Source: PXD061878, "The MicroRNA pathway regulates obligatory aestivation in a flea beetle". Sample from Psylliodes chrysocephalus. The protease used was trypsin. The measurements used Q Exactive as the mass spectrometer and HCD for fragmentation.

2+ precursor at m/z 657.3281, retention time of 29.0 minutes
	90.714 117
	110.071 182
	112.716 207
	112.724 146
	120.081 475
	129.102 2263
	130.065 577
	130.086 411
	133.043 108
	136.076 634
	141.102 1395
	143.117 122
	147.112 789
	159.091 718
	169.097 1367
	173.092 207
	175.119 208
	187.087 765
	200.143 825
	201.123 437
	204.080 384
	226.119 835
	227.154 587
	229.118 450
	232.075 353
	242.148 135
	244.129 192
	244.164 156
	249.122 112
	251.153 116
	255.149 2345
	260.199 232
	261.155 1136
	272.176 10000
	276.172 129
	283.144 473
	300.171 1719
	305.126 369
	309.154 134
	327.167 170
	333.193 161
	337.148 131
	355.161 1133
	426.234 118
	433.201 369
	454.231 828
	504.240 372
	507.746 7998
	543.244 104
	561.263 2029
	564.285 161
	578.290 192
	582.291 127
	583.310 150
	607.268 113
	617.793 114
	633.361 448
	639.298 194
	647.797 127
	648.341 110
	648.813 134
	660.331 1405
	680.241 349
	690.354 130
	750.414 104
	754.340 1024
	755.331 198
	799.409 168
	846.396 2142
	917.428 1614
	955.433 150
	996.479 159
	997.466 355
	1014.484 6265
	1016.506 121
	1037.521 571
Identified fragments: 147.11 [y1], 261.16 [y2], 433.20 [y4], 504.24 [y5], 561.26 [y6], 660.33 [y7], 846.40 [y9], 917.43 [y10], 1014.48 [y11], 507.75 [y11++], 564.29 [y12++], 300.17 [b2], 129.10 [y1-H2O], 130.09 [y1-NH3], 244.13 [y2-NH3], 996.48 [y11-H2O], 997.47 [y11-NH3], 272.18 [a2], 648.81 [precursor-NH3++], 141.10 [internal PA-CO], 169.10 [internal PA], 201.12 [internal EV-CO], 226.12 [internal PAG], 229.12 [internal EV], 355.16 [internal PAGE], 454.23 [internal PAGEV], 159.09 [immonium W]
Putative IDs: {"WIPAGEVGAGDNK": "99%"}
Mods: none | Chemical formula: C58H88N16O19 | Monoisotopic mass: 1312.6412 Da | Error: +0.4 ppm | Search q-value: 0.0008 | Measured neutral mass: 1312.642 Da